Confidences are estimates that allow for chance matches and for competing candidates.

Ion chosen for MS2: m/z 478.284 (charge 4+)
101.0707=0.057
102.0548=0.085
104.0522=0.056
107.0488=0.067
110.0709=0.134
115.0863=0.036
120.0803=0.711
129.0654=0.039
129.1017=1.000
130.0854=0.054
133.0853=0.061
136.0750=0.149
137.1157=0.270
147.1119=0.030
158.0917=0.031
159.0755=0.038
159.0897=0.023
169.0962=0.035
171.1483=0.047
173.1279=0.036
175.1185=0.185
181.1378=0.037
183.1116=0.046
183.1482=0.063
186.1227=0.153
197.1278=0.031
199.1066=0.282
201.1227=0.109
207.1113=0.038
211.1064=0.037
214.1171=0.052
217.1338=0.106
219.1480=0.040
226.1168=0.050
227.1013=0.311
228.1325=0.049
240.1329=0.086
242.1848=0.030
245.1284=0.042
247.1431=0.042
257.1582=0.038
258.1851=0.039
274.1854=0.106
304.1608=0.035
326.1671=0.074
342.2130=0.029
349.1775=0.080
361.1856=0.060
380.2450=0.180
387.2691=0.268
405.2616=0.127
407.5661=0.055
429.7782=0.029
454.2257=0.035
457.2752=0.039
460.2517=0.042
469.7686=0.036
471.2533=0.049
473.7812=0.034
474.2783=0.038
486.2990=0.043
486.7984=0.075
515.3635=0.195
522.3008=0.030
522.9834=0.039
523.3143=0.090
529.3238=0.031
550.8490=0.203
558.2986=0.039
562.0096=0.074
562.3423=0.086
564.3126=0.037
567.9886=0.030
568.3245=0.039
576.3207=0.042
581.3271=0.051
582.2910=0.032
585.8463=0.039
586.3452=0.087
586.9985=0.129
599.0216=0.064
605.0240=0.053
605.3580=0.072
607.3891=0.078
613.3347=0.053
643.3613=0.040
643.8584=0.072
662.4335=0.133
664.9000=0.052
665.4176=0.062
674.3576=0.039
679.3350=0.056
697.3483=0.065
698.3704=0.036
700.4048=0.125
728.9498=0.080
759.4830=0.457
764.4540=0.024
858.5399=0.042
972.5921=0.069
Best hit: PEVQKDIKNVPFKIVR, confident, 99%
Elemental formula: C88H148N24O23; Explained intensity: 56%; From protein: Stress-70 protein, mitochondrial (HSPA9, P38646); Protein positions: 131-146; Species: Homo sapiens; Measured neutral mass: 1909.107 Da
Assignments: 101.0707 [imm. Q], 102.0548 [imm. E], 120.0803 [imm. F], 158.0917 [y1-17], 175.1185 [y1], 186.1227 [NV-28 internal], 197.1278 [VP internal], 199.1066 [a2], 214.1171 [NV internal], 217.1338 [PF-28 internal], 227.1013 [b2], 228.1325 [VQ internal], 242.1848 [IK internal], 245.1284 [PF internal], 257.1582 [y2-17], 258.1851 [y4^2], 274.1854 [y2], 326.1671 [b3], 342.2130 [KNV internal], 349.1775 [b6^2], 380.2450 [y6^2], 387.2691 [y3], 405.2616 [y10^3], 429.7782 [y7^2], 454.2257 [b4], 469.7686 [b8^2], 471.2533 [VQKD internal], 473.7812 [precursor-18^4], 486.2990 [y12^3], 486.7984 [y8^2], 515.3635 [y4], 550.8490 [y9^2], 562.0096 [y14^3], 562.3423 [y14^3 isotope], 564.3126 [b5-18], 576.3207 [b10^2], 605.0240 [y15^3], 605.3580 [y15^3 isotope], 607.3891 [y10^2], 662.4335 [y5], 664.9000 [y11^2], 679.3350 [b6-18], 697.3483 [b6], 728.9498 [y12^2], 759.4830 [y6], 972.5921 [y8]

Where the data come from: The sample analysed here came from Homo sapiens. Sample conditions: material: cell lysate; method: SILAC, Q Exactive; silac pair: MCF-10A vs MCF-7. Which fragmentation method? HCD.